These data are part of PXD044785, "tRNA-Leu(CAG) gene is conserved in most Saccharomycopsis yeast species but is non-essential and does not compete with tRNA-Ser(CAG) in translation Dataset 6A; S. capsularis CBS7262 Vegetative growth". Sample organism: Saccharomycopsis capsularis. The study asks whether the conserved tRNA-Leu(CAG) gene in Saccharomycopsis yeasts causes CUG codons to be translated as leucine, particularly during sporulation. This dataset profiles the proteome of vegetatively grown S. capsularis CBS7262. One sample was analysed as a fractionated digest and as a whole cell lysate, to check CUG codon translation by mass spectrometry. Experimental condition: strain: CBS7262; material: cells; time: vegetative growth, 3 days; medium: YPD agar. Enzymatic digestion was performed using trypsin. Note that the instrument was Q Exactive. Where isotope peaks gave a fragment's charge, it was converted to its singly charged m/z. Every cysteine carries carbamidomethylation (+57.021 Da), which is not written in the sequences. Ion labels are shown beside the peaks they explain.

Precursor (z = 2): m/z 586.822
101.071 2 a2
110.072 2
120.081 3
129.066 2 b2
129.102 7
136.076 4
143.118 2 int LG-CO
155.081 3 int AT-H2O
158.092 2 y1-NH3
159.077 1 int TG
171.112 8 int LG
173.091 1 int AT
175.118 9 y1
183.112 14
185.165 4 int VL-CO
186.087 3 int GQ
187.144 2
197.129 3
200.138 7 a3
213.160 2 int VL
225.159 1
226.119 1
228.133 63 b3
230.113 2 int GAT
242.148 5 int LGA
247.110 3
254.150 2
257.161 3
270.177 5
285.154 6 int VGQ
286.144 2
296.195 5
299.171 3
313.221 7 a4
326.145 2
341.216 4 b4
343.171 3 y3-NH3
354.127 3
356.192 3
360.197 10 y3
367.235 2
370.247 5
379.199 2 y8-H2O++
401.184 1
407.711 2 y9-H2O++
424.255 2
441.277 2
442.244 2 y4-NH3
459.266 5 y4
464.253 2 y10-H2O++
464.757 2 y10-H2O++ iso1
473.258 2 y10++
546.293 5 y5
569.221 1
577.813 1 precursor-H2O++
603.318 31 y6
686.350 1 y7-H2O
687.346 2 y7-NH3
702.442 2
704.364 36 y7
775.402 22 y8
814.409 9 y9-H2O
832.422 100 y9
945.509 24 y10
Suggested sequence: AGVLGATGSVGQR
Probability: 99%
Alternatives: none
Mods: none
Chemical formula: C48H85N17O17
Monoisotopic mass: 1171.6309 Da
Explained intensity: 82%
Backbone bonds with an ion: 10 of 12
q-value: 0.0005
Protein match: Aspartate-semialdehyde dehydrogenase (DASC09_050400, A0AAV5QU16)
Protein positions: 9-21
Residues the ladder does not order: A1-G2, G11-Q12